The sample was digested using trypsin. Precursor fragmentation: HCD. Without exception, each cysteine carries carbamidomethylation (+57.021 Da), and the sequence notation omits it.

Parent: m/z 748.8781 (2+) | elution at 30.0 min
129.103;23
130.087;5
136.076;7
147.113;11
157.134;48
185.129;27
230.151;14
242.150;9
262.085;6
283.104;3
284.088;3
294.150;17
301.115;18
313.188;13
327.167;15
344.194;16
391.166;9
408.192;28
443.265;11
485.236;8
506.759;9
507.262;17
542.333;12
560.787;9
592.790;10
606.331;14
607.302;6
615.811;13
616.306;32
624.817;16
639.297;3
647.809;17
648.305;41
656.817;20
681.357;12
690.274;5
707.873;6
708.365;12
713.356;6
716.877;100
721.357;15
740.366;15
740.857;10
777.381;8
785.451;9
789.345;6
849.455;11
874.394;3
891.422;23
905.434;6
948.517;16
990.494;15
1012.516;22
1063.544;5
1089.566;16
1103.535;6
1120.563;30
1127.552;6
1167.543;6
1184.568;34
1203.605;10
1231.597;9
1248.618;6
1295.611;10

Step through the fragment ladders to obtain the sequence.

The precursor at m/z 748.8781, charge 2+, has a neutral mass of 1495.742 Da.

y series (read from the C-terminus; start 19.018, water plus a proton):
y1 147.113: +128.095 = K
y2 294.150: +147.037 = M(+15.99)
y3 408.192: +114.042 = N
y4 507.262: +99.070 = V
y5 606.331: +99.069 = V
y6 721.357: +115.026 = D
y7 849.455: +128.098 = K
y8 1012.516: +163.061 = Y
y9 1127.552: +115.036 = D
y10 1184.568: +57.016 = G
End of the y ladder to MH+: 312.18 = an unassigned stretch

From the N-terminus, the b series, with one proton (1.007) as its origin:
b2 185.129: +184.122 = a gap, perhaps A + L/I
b3 313.188: +128.059 = Q
b5 485.236: +172.048 = a gap, perhaps D + G
b6 648.305: +163.069 = Y
b8 891.422: +243.117 = a gap, perhaps D + K, or G + W, or R + S
b9 990.494: +99.072 = V
b10 1089.566: +99.072 = V
b11 1203.605: +114.039 = N
Mass difference, last b ion to MH+ minus H2O: 275.13 = a gap, perhaps F + Q, or K + M(+15.99)

So far the sequence reads [184.122]QGDYKDVVNM[+15.9949]K, with masses in place of the unread parts.

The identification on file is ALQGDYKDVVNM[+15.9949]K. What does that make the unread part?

- AL: calculated 184.121, observed 184.122
The whole peptide comes to 1495.734 Da, against 1495.742 measured.

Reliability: 0.99
Assigned peaks: 716.877 parent-CH4SO^2+, 157.134 a2, 648.305 b6, 1184.568 y10, 1120.563 y10-CH4SO, 408.192 y3, 185.129 b2, 129.103 y1-H2O, 891.422 b8, 1012.516 y8, 656.817 y11^2+, 301.115 QGD internal, 647.809 y11-H2O^2+, 294.150 y2, 507.262 y4, 948.517 y8-CH4SO, 344.194 y3-CH4SO, 624.817 y11-CH4SO^2+, 1089.566 b10, 740.366 parent-NH3^2+, 721.357 y6, 990.494 b9, 606.331 y5, 230.151 y2-CH4SO, 313.188 b3, 542.333 y5-CH4SO, 681.357 y12-CH4SO^2+, 147.113 y1, 443.265 y4-CH4SO, 849.455 y7, 1295.611 y11-NH3, 1203.605 b11, 592.790 y10^2+, 242.150 LQ internal, 391.166 y3-NH3, 506.759 y8^2+, 560.787 y10-CH4SO^2+, 785.451 y7-CH4SO, 485.236 b5, 136.076 immonium Y, 1167.543 y10-NH3, 713.356 y12^2+, 1127.552 y9, 262.085 NM[+15.9949] internal, 130.087 y1-NH3, 1063.544 y9-CH4SO, 874.394 b8-NH3